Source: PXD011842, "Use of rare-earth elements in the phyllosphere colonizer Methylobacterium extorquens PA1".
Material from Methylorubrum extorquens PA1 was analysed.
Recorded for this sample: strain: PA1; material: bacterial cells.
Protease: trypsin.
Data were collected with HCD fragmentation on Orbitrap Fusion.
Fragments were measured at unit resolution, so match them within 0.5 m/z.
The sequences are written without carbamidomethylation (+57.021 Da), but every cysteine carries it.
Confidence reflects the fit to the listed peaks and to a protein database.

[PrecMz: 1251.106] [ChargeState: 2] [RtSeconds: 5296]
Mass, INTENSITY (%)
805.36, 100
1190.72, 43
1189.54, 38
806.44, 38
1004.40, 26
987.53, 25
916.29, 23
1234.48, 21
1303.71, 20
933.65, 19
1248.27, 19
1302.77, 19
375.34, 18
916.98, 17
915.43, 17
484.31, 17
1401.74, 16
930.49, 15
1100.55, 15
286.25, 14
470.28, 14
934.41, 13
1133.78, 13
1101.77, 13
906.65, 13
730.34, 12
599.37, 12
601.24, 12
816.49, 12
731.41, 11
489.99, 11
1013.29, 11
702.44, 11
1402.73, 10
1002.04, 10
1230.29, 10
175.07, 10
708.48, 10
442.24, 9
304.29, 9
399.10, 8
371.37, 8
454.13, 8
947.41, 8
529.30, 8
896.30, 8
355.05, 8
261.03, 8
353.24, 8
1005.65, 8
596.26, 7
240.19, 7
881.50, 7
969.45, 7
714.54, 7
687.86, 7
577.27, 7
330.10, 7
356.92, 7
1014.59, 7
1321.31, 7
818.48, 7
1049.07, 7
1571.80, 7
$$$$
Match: ADVLAMEEAGIVIGQAQPMSDAER, near certain, 99%
PTMs: none
Cleavages seen: 17 of 23
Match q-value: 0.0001
Protein match: Phosphomethylpyrimidine synthase (thiC, A0AAX3WLL3)
Measured neutral mass: 2500.197 Da
Stretches of unproven order: A1-V3, L4-A5, E8-A9, G14-Q15, S20-D21
Explained peaks:
- y7, 805.36
- y11, 1189.54
- y7+i, 806.44
- y9, 1004.40
- b10, 987.53
- y8, 933.65
- y12, 1302.77
- y3, 375.34
- y8-H2O, 915.43
- y13, 1401.74
- b9, 930.49
- b11, 1100.55
- b3, 286.25
- b5, 470.28
- b7, 730.34
- b6, 601.24
- a7, 702.44
- y13+i, 1402.73
- y1, 175.07
- y6, 708.48
- a5, 442.24
- y2, 304.29
- a4, 371.37
- b10-H2O, 969.45
- y5, 577.27
- y15, 1571.80